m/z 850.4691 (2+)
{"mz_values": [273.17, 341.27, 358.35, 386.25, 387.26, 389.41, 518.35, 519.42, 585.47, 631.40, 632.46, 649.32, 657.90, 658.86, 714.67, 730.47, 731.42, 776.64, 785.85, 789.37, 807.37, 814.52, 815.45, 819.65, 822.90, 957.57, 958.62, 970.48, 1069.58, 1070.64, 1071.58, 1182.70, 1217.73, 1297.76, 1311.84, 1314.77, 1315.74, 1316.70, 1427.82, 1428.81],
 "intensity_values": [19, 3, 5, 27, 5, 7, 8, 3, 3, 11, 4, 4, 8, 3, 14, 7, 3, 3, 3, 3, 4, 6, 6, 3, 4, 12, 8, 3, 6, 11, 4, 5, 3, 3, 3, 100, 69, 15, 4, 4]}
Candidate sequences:
1. [Carbamidomethyl]-TNIPFLLNVLENQK, probability 70%
2. anything else, probability 30%
Neutral mass: 1698.924 Da
Annotation:
389.41  y3
518.35  y4
631.40  y5
730.47  y6
957.57  y8
1070.64  y9
1217.73  y10
1314.77  y11
657.90  y11++
1427.82  y12
714.67  y12++
273.17  b2
386.25  b3
970.48  b8
1069.58  b9
1182.70  b10
1311.84  b11
1297.76  y11-NH3
358.35  a3
387.26  b3 iso1
519.42  y4 iso1
632.46  y5 iso1
731.42  y6 iso1
958.62  y8 iso1
1071.58  y9 iso1
1315.74  y11 iso1
1428.81  y12 iso1

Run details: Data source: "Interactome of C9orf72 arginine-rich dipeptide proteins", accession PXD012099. The sample originates from Drosophila melanogaster. Sample conditions: material: brain (adult neurons); genotype: elavGS-driven polyGR (90-100 repeats) with GSTAP tag; treatment: bait: polyGR; extract: tandem affinity purification (GSTAP). Digestion enzyme: trypsin. Spectra from LTQ Orbitrap Velos, fragmentation method CID. Fragment m/z values are accurate only to about 0.5.